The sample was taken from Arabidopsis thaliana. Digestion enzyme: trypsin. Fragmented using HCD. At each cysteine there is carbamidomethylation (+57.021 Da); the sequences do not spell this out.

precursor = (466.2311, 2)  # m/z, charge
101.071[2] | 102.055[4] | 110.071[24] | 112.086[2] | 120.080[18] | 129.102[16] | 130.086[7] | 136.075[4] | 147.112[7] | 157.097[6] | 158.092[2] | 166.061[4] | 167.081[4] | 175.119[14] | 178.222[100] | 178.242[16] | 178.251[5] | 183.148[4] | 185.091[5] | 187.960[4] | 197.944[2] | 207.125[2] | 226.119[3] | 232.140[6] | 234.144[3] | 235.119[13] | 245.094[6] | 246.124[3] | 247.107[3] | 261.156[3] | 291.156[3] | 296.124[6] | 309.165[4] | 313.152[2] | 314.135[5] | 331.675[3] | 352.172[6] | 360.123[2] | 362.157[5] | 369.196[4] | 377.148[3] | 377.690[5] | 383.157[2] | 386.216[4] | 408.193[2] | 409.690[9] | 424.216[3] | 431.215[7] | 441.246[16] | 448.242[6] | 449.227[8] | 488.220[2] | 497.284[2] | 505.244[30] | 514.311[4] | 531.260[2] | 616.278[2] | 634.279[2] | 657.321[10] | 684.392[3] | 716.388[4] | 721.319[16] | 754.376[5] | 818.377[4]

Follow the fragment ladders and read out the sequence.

Precursor m/z 466.2311 at 2+ works out to 930.448 Da neutral mass.

y ions, from the C-terminus, starting at water plus a proton (19.018):
y1 147.112: +128.094 = K
y2 261.156: +114.044 = N
y3 408.193: +147.037 = M(+15.99)
y4 505.244: +97.051 = P
y5 634.279: +129.035 = E
y6 721.319: +87.040 = S
y7 818.377: +97.058 = P
Last y ion to whole peptide (MH+): 113.08 = L/I

The matched sequence, IPSEPM[+15.9949]NK, has a theoretical mass of 930.448 Da. These steps cannot tell L from I.

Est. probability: 99%
Matched peaks:
147.112	y1
261.156	y2
408.193	y3
505.244	y4
634.279	y5
721.319	y6
818.377	y7
409.690	y7(2+)
129.102	y1-H2O
130.086	y1-NH3
441.246	y4-CH4SO
488.220	y4-NH3
616.278	y5-H2O
657.321	y6-CH4SO
754.376	y7-CH4SO
377.690	y7-CH4SO(2+)
183.148	a2
102.055	imm E